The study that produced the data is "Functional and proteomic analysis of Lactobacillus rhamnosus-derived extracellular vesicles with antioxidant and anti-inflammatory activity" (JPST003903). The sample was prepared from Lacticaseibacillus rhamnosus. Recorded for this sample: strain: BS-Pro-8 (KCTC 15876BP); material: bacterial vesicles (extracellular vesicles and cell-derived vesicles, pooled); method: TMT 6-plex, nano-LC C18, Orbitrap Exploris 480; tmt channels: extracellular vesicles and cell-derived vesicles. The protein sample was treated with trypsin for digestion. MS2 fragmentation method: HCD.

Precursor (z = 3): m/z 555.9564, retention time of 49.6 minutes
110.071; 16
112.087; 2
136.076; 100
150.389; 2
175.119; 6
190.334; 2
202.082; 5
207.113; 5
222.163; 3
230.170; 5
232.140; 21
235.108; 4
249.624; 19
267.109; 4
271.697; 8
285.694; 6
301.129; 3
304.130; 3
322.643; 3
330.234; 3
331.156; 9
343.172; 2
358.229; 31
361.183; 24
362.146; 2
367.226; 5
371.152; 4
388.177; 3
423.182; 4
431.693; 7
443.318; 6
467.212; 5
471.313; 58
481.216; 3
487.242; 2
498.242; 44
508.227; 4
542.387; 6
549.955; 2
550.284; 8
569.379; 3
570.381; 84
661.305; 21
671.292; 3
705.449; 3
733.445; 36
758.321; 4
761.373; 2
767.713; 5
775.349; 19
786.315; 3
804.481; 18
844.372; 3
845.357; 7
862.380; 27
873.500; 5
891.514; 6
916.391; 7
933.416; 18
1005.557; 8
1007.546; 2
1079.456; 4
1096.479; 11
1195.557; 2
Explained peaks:
ion	m/z
immonium H	110.071
immonium R-NH3	112.087
immonium Y	136.076
y(1)	175.119
internal SN	202.082
internal YA-CO	207.113
intact tag	230.170
y(2)	232.140
internal YA	235.108
y(4)^2	249.624
internal HE	267.109
internal YH	301.129
y(5)-NH3^2	322.643
a(1)	330.234
y(5)^2	331.156
y(3)-H2O	343.172
b(1)	358.229
y(3)	361.183
y(6)^2	388.177
y(7)-NH3^2	423.182
y(7)^2	431.693
a(2)	443.318
y(8)^2	467.212
b(2)	471.313
y(4)-NH3	481.216
y(4)	498.242
a(3)	542.387
parent-H2O^3	549.955
parent-NH3^3	550.284
b(3)	570.381
y(5)	661.305
a(4)	705.449
b(4)	733.445
y(6)-NH3	758.321
y(6)	775.349
b(5)	804.481
y(7)-H2O	844.372
y(7)-NH3	845.357
y(7)	862.380
b(6)-H2O	873.500
b(6)	891.514
y(8)-NH3	916.391
y(8)	933.416
b(7)	1005.557
y(9)-NH3	1079.456
y(9)	1096.479
y(10)	1195.557
Hits:
1. (+229.16)-QLVYASNYHEGR: 99%
Mods: a TMT 6/10/11-plex tag on the N-terminus
Molecular formula: C71[13C]4H113N20[15N]O22
Calculated mass: 1664.8474 Da
Error: +0.0 ppm
Explained intensity: 92%
Cleavages seen: 11 of 11
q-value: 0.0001
Residues whose order the peaks leave open: none